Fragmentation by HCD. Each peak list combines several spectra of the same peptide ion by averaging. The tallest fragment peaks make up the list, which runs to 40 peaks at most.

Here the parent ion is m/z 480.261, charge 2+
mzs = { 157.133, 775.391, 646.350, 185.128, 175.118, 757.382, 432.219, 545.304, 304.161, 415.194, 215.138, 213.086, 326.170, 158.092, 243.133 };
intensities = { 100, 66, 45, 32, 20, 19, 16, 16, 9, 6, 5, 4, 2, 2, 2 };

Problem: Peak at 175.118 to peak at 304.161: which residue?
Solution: The gap is 129.043, which matches glutamate (E), residue mass 129.043.

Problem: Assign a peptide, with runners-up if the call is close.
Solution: ALETLQER (0.99)

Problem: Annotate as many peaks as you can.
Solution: {"175.118": "y1", "304.161": "y2", "432.219": "y3", "545.304": "y4", "646.350": "y5", "775.391": "y6", "185.128": "b2", "158.092": "y1-NH3", "415.194": "y3-NH3", "757.382": "y6-H2O", "157.133": "a2", "215.138": "internal-TL", "243.133": "internal-LE"}